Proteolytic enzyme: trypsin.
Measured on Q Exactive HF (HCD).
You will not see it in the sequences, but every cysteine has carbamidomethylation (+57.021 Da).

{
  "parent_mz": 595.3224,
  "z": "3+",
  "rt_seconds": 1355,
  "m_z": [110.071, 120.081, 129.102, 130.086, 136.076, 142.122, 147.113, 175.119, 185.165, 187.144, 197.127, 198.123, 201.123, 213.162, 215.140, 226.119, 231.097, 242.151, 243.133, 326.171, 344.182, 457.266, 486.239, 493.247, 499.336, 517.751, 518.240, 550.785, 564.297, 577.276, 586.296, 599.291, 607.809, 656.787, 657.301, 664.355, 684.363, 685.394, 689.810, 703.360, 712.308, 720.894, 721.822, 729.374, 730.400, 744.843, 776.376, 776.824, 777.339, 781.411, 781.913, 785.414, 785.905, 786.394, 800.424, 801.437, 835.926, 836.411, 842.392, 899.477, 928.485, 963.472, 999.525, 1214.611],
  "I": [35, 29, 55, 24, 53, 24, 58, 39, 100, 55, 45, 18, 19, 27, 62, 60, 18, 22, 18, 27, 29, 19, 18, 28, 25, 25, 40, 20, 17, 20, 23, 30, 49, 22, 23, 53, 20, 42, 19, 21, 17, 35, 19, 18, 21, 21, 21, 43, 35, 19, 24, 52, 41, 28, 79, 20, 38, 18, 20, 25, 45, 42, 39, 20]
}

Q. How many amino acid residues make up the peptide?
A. Peptide length = 16 residues.

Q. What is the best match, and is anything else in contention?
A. LTEILSQAQN(+0.98)GEPVKR
Probability: 99%
Alternatives: none in contention

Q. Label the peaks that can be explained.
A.
y1	175.119
y4	499.336
y6	685.394
y7	800.424
y8	928.485
y9	999.525
y10²⁺	564.297
y11	1214.611
y11²⁺	607.809
y12²⁺	664.355
y13²⁺	720.894
y14²⁺	785.414
b2	215.140
b3	344.182
b4	457.266
y11-NH3²⁺	599.291
b2-H2O	197.127
b3-H2O	326.171
a2	187.144

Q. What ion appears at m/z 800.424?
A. The ion y7 gives the peak at m/z 800.424; it corresponds to the last 7 residues (NGEPVKR), charge 1+.